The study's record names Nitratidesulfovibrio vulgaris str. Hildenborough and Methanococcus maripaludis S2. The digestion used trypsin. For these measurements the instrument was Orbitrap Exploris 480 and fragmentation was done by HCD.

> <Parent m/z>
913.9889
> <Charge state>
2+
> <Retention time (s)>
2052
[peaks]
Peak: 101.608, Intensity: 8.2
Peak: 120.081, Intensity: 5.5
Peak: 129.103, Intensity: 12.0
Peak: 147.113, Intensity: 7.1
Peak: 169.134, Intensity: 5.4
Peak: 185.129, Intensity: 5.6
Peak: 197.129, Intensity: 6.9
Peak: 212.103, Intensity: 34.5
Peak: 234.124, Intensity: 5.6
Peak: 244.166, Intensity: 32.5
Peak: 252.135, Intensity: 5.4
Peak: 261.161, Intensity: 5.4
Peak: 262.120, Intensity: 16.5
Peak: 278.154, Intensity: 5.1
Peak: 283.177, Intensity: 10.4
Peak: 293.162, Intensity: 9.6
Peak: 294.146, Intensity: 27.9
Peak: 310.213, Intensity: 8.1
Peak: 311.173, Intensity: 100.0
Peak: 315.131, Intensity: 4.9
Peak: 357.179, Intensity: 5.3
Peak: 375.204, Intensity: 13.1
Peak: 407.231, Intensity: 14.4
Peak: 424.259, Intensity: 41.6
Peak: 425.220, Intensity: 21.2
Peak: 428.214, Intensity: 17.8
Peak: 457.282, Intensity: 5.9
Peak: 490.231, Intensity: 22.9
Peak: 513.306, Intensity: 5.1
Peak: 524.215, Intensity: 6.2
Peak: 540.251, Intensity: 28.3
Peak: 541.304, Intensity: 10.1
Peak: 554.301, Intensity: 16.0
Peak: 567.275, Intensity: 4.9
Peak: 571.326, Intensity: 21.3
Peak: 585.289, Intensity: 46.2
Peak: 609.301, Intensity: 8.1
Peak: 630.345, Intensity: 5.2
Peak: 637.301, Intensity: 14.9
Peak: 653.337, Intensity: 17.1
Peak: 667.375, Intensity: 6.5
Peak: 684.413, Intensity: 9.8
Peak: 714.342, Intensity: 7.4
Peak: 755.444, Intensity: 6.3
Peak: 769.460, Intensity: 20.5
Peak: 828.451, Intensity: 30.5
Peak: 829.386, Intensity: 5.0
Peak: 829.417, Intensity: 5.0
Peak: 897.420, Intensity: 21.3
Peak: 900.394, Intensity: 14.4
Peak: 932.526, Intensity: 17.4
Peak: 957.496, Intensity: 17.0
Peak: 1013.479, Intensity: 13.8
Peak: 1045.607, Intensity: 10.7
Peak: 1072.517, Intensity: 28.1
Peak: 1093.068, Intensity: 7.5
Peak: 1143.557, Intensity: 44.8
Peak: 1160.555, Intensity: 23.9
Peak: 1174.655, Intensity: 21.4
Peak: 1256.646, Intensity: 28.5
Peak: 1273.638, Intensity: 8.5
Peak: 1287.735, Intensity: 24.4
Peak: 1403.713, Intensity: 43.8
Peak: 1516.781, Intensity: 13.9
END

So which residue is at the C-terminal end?
K = lysine.

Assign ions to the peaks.
120.08 is imm. F, 129.10 is y1-H2O, 147.11 is y1, 169.13 is int(PV-CO), 185.13 is int(LA), 197.13 is int(PV), 212.10 is b2, 244.17 is y2, 261.16 is int(IF), 283.18 is a3, 293.16 is b3-H2O, 294.15 is b3-NH3, 310.21 is int(PVI), 311.17 is b3, 357.18 is int(PTGT), 407.23 is b4-NH3, 424.26 is b4, 457.28 is int(PVIF), 554.30 is b5-NH3, 571.33 is b5, 585.29 is int(PTGTLD), 630.35 is y6, 667.38 is b6-NH3, 684.41 is b6, 755.44 is b7, 828.45 is y8, 957.50 is y9, 1072.52 is y10, 1143.56 is y11, 1256.65 is y12, 1403.71 is y13, 1516.78 is y14

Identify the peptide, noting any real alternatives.
NPVIFLADEPTGTLDPK - confident, 99%